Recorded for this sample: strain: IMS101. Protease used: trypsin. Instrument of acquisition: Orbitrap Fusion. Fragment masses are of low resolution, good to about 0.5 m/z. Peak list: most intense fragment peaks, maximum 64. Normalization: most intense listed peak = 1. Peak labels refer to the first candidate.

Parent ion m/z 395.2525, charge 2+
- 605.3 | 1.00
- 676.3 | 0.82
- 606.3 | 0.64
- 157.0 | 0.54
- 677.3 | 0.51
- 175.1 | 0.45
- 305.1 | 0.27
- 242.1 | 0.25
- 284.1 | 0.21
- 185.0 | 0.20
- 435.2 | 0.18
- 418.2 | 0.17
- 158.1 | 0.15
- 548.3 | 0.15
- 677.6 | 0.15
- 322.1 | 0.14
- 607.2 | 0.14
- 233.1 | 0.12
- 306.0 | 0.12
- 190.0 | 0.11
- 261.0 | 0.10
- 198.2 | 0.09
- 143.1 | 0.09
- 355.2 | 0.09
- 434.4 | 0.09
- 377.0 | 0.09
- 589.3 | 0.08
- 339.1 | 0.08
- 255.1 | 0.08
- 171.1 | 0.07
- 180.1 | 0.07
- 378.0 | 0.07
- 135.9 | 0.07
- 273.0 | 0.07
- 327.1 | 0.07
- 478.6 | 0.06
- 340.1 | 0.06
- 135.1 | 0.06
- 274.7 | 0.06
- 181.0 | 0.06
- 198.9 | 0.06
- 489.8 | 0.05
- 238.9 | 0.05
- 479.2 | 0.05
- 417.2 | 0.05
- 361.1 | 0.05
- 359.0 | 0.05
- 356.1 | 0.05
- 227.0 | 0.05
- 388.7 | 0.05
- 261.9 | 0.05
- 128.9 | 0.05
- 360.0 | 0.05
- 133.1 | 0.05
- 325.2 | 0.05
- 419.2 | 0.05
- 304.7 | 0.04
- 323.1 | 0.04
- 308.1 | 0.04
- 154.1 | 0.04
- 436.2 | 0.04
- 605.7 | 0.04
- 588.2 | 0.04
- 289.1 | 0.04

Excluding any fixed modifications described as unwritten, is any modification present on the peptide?
No.

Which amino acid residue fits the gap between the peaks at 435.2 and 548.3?
Taking the difference yields 113.1, in agreement with leucine or isoleucine (L/I), residue mass 113.1.

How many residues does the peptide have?
Length: 7 residues.

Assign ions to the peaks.
y1 +R: 175.1
y2 +F: 322.1
y3 +L: 435.2
y4 +L: 548.3
y5 +G: 605.3
y6 +A: 676.3
b2 +LA: 185.0
b3 +G: 242.1
b4 +L: 355.2
y2-NH3: 305.1
y3-H2O: 417.2
y3-NH3: 418.2
y5-NH3: 588.2
a2: 157.0
a4: 327.1
y3-NH3 M+1: 419.2
y3 M+1: 436.2

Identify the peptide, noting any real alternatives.
LAGLLFR
Chance of being right: 99%

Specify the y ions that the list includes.
y1, y2, y3, y4, y5 and y6.

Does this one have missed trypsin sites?
Zero.

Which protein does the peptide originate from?
Putative sensor protein (Tery_4298, Q10WT1), residues 301 to 307.

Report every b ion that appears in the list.
b2, b3 and b4.